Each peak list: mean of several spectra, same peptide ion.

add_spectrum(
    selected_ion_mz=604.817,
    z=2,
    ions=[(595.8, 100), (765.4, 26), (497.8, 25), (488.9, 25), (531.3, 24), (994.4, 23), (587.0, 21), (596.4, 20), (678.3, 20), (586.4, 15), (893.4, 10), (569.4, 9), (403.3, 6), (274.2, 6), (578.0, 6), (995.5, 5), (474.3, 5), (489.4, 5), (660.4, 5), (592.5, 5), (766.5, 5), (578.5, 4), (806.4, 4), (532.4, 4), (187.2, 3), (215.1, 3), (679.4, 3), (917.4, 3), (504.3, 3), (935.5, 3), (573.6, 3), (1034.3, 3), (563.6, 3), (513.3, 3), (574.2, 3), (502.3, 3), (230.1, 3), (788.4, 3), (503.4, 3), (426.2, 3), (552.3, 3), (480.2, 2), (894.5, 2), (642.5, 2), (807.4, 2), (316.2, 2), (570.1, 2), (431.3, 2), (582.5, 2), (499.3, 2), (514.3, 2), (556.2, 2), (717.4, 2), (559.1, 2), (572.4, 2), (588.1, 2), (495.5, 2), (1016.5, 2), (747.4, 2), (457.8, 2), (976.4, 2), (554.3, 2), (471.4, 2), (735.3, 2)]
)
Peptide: TLTQSFGAEVR
Certainty: very high
PTMs: none
Elemental formula: C52H85N15O18
Calculated monoisotopic mass: 1207.6197 Da
Explained intensity: 67%
Protein match: Sulfite reductase [NADPH] subunit beta (sir1, Q1K9C2)
Organism: Schizosaccharomyces pombe
Peaks accounted for:
274.2 → y2
403.3 → y3
474.3 → y4
765.4 → y7
893.4 → y8
994.4 → y9
497.8 → y9++
215.1 → b2
316.2 → b3
806.4 → b8
935.5 → b9
747.4 → y7-H2O
488.9 → y9-H2O++
426.2 → b4-H2O
717.4 → b7-H2O
788.4 → b8-H2O
917.4 → b9-H2O
1016.5 → b10-H2O
187.2 → a2
531.3 → y5 or b5
678.3 → y6 or b6
595.8 → parent-H2O++
766.5 → y7 isotope
807.4 → b8 isotope
894.5 → y8 isotope
995.5 → y9 isotope

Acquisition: In terms of species, the sample is from Schizosaccharomyces pombe. How were the ions fragmented? By CID. Expect fragment mass errors of up to 0.5 m/z.